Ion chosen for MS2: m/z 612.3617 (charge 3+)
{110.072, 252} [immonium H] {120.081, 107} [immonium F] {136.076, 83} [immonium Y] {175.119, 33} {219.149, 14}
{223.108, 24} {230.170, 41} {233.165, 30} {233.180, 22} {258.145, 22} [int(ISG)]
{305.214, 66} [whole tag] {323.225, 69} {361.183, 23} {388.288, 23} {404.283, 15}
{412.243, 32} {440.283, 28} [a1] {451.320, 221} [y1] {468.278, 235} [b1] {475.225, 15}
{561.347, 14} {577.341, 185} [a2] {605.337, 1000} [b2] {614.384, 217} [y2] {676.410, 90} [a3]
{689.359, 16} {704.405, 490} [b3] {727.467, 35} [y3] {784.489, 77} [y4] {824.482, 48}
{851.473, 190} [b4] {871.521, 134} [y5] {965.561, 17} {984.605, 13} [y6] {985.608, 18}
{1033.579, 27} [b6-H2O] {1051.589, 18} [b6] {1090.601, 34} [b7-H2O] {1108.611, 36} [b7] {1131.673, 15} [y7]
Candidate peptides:
  [+304.2071]-YHVFISGLYK[+304.2071] (confidence 99%)
Chemical formula: C77[13C]14H137N15[15N]4O20; Theoretical neutral mass: 1834.0638 Da; Intensity explained: 89%; Bond coverage: 9 of 9; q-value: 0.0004; Protein match: Large ribosomal subunit protein bL20m (MRPL20, A0A9F2QXN7); Species: Python bivittatus; Observed mass: 1834.063 Da; Residues whose order the peaks leave open: none

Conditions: Species sampled: Python bivittatus. Sample details: material: heart ventricle tissue; mixed: pooled feeding timepoints (TMT multiplex). Enzyme: trypsin. Instrument | Q Exactive HF-X. Processing: isotope clusters collapsed and converted to charge 1; other peaks left as measured.